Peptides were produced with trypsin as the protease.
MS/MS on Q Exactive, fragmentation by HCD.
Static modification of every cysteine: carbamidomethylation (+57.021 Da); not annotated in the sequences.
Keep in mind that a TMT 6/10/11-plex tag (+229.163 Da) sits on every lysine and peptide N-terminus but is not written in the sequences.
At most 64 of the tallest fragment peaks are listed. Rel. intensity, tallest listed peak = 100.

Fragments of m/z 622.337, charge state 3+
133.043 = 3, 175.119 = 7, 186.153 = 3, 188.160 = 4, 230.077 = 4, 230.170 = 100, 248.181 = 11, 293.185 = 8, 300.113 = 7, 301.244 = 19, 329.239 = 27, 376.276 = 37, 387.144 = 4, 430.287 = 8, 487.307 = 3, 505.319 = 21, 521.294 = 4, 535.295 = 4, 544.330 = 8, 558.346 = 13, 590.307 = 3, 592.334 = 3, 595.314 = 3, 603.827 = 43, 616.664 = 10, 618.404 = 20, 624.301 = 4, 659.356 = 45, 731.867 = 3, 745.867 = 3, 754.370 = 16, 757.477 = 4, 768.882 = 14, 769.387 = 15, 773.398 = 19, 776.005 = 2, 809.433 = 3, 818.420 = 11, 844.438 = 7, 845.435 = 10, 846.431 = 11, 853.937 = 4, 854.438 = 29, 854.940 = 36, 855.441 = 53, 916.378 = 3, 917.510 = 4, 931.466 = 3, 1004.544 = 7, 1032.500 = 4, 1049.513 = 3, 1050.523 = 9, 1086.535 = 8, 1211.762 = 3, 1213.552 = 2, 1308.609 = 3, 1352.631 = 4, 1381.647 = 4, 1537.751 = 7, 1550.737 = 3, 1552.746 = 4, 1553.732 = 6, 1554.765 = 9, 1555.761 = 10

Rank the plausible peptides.
VTNDNASCRLEK
Conf.: near certain

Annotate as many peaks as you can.
y1 = 376.276, y2 = 505.319, y3 = 618.404, y8++ = 603.827, y11++ = 768.882, b1 = 329.239, b2 = 430.287, b3 = 544.330, b4 = 659.356, b5 = 773.398, b6 = 844.438, b7 = 931.466, b9++ = 624.301, y2-H2O = 487.307, y4-NH3 = 757.477, y5-NH3 = 917.510, y6-NH3 = 1004.544, y8-NH3++ = 595.314, a1 = 301.244, parent-NH3+++ = 616.664, internal ND = 230.077, immonium C(cam) = 133.043, tag ion = 230.170, y11++ iso1 = 769.387